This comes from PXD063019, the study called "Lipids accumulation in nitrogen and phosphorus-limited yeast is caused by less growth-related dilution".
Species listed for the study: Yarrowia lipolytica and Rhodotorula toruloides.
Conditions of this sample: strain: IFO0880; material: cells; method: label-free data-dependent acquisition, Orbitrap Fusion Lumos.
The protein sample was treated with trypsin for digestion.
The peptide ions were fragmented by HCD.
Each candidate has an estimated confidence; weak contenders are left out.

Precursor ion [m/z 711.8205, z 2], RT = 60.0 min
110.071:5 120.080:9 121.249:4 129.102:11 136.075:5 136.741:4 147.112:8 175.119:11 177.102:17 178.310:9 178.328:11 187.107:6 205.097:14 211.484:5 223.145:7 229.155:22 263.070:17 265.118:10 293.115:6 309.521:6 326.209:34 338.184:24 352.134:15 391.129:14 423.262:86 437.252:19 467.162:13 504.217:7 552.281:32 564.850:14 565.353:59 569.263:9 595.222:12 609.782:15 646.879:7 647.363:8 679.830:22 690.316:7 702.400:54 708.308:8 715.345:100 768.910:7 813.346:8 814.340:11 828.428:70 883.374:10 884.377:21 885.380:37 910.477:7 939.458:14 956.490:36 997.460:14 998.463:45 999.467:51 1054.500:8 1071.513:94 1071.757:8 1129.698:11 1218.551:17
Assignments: 715.345 -> y5, 1071.513 -> y8, 828.428 -> y6, 956.490 -> y7, 552.281 -> y4, 338.184 -> y2, 679.830 -> p-CH4SO++, 437.252 -> y3, 263.070 -> internal M(ox)D, 177.102 -> a2, 1218.551 -> y9, 352.134 -> b3, 609.782 -> y9++, 391.129 -> internal M(ox)DQ, 939.458 -> y7-NH3, 205.097 -> b2, 467.162 -> b4, 595.222 -> b5, 175.119 -> y1, 120.080 -> F immonium, 708.308 -> b6, 1054.500 -> y8-NH3, 504.217 -> internal M(ox)DQI, 136.075 -> Y immonium
Ranking:
* GFM(ox)DQIYDVYR (confidence 99%)
Elemental formula: C64H91N15O20S | Precursor error: -1.5 ppm | Share of listed intensity explained: 49% | Bonds covered: 9 of 10 | Order not shown by the fragments: G1-F2